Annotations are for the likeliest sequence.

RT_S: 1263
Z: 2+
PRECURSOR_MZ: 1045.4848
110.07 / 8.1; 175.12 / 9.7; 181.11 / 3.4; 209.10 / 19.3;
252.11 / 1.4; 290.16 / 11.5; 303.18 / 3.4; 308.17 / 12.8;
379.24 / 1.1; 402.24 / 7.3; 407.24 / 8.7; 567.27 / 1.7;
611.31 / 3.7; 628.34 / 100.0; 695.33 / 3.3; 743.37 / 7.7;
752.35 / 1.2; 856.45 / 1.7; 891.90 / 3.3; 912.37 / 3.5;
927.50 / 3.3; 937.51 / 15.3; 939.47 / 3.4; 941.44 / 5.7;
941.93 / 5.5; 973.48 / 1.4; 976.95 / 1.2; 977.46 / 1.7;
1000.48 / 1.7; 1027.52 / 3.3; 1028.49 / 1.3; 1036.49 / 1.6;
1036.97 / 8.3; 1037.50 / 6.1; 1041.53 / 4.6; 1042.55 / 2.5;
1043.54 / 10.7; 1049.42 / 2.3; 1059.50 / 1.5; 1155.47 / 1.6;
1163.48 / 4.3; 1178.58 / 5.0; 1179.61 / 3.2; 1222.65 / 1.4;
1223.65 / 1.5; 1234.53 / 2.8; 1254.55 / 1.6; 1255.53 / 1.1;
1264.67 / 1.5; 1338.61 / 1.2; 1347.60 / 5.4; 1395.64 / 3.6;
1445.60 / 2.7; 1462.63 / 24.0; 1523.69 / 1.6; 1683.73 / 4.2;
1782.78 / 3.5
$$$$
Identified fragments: [(175.12, "y1"), (303.18, "y2"), (402.24, "y3"), (628.34, "y5"), (743.37, "y6"), (856.45, "y7"), (927.50, "y8"), (1041.53, "y9"), (1178.58, "y10"), (1338.61, "y11"), (1395.64, "y12"), (1523.69, "y13"), (1683.73, "y14"), (1782.78, "y15"), (891.90, "y15 2+"), (941.44, "y16 2+"), (976.95, "y17 2+"), (209.10, "b2"), (308.17, "b3"), (407.24, "b4"), (567.27, "b5"), (695.33, "b6"), (752.35, "b7"), (912.37, "b8"), (1049.42, "b9"), (1163.48, "b10"), (1234.53, "b11"), (1347.60, "b12"), (1462.63, "b13"), (611.31, "y5-NH3"), (290.16, "b3-H2O"), (1445.60, "b13-NH3"), (181.11, "a2"), (379.24, "a4"), (1036.49, "precursor-H2O 2+"), (1036.97, "precursor-NH3 2+"), (252.11, "int HN"), (110.07, "Imm-H"), (977.46, "y17 2+ isotope")]
Sequence: HAVVC[Carbamidomethyl]QGC[Carbamidomethyl]HNAIDPEVQR - 99%
Calculated monoisotopic mass: 2088.9582 Da; Intensity explained: 82%; Species: Homo sapiens; Neutral mass: 2088.955 Da; Residues whose order the peaks leave open: P14-E15

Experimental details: Sampled organism(s): Homo sapiens. Fragmented by HCD.